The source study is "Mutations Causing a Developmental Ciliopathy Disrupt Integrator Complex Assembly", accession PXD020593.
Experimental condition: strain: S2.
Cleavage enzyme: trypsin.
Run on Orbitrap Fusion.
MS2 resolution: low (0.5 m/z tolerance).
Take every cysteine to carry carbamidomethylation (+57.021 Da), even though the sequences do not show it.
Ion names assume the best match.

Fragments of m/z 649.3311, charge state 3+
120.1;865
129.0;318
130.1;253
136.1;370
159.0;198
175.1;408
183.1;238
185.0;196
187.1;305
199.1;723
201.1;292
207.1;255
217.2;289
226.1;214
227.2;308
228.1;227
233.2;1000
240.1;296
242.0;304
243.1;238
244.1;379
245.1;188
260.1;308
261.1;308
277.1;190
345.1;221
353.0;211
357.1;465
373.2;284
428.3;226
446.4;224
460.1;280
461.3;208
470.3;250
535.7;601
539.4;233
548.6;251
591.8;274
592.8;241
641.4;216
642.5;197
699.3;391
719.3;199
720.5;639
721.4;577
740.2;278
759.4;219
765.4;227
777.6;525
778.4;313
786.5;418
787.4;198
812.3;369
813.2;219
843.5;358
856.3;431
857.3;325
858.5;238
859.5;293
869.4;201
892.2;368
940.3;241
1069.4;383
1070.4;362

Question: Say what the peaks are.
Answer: 175.1 -> y1; 740.2 -> y6; 869.4 -> y7; 940.3 -> y8; 1069.4 -> y9; 535.7 -> y9^2+; 786.5 -> y13^2+; 843.5 -> y14^2+; 261.1 -> b2; 859.5 -> b7-H2O; 233.2 -> a2; 357.1 -> b3-H2O or y9^3+; 539.4 -> b9^2+ or y4; 120.1 -> imm(F)

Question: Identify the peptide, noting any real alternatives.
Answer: FINEILFEAESNNLHR
Estimated confidence: almost certain
Could also be: none